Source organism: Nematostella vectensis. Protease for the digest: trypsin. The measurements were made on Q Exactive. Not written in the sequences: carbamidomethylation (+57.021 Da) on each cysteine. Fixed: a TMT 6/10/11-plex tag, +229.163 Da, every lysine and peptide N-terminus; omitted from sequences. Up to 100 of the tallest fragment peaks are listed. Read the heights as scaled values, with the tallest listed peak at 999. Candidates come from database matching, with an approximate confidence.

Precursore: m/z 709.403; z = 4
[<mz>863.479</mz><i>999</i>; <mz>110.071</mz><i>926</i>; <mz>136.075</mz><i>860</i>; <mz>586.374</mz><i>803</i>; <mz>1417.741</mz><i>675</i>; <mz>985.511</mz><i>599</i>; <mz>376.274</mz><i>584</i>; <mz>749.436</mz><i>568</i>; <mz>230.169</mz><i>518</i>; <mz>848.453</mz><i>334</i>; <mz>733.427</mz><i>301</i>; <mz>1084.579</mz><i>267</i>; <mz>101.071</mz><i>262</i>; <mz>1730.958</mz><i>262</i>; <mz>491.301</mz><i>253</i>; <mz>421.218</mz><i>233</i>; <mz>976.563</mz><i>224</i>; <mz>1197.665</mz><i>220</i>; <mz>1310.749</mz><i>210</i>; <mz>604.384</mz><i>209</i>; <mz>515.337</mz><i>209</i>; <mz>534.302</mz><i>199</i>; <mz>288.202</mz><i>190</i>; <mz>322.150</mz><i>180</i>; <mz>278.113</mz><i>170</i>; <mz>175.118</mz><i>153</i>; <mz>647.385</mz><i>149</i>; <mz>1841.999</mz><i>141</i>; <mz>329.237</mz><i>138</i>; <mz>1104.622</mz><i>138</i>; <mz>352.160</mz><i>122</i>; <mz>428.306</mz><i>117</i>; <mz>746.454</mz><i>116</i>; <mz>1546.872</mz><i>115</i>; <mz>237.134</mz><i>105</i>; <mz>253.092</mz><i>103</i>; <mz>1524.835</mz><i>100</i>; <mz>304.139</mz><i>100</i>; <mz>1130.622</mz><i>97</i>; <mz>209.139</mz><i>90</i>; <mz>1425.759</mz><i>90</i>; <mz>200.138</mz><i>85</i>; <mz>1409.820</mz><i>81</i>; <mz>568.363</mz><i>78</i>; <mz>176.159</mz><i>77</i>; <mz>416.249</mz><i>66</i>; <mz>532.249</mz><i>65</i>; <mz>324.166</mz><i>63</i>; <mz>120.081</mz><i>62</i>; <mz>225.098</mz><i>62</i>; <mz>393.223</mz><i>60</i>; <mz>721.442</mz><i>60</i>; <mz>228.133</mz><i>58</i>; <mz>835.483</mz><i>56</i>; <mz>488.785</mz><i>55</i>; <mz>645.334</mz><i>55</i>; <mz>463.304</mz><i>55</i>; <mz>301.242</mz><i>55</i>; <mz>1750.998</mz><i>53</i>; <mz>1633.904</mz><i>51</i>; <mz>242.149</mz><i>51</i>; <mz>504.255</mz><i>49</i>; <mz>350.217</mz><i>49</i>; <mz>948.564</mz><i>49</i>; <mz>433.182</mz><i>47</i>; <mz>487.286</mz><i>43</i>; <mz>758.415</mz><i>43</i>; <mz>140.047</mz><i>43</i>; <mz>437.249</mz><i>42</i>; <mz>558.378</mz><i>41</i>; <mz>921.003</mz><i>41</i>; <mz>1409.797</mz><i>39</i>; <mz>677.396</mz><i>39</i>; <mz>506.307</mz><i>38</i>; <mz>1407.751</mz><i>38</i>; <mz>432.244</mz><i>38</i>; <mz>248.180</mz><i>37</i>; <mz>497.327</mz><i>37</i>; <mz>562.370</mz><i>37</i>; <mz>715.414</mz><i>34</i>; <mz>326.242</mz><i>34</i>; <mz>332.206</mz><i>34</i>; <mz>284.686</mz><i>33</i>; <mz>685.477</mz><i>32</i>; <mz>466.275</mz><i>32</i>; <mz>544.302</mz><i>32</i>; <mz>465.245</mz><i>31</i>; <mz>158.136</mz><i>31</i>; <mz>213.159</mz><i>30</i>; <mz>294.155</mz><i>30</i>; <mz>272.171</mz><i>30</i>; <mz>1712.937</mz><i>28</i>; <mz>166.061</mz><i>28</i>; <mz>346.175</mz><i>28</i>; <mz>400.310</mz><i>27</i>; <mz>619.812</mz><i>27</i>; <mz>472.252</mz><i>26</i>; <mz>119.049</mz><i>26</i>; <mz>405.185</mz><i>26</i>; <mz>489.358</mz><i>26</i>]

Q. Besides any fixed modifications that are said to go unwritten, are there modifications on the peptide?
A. Modifications to report: none.

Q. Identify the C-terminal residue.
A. The residue is lysine (K).

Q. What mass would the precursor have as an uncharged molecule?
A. Result 2833.583 Da; calc: (m/z − 1.00728) × 4.

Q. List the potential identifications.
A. VVSAYNIQPSHVILVHDELDK
Reliability: 99%

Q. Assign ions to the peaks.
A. 863.479 is b6; 110.071 is immonium H; 136.075 is immonium Y; 586.374 is b4; 985.511 is y6; 376.274 is y1; 749.436 is b5; 230.169 is intact tag; 848.453 is y5; 733.427 is y4; 1084.579 is y7; 101.071 is immonium Q; 1730.958 is y13; 491.301 is y2; 421.218 is int. PSHV; 976.563 is b7; 1197.665 is y8; 1310.749 is y9; 604.384 is y3; 515.337 is b3; 534.302 is int. PSHVI; 322.150 is int. PSH; 278.113 is int. YN; 647.385 is int. PSHVIL; 1841.999 is y14-NH3; 329.237 is b1; 1104.622 is b8; 352.160 is int. VHD; 428.306 is b2; 1546.872 is y11; 237.134 is int. HV; 253.092 is int. HD; 1524.835 is b12; 304.139 is int. PSH-H2O; 209.139 is int. HV-CO; 1425.759 is b11; 200.138 is int. NI-CO; 1409.820 is y10; 568.363 is b4-H2O; 324.166 is int. SHV; 225.098 is int. SH; 721.442 is a5; 228.133 is int. NI; 835.483 is a6; 463.304 is int. HVIL; 301.242 is a1; 1750.998 is b14; 1633.904 is y12; 242.149 is int. IQ; 350.217 is int. HVI; 948.564 is a7; 437.249 is int. SHVI; 558.378 is a4; 921.003 is y14-H2O++; 1407.751 is b11-H2O; 497.327 is b3-H2O; 715.414 is y4-H2O; 326.242 is int. VIL; 465.245 is int. LVHD; 213.159 is int. VI; 1712.937 is y13-H2O; 400.310 is a2

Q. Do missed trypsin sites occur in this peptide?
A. Zero.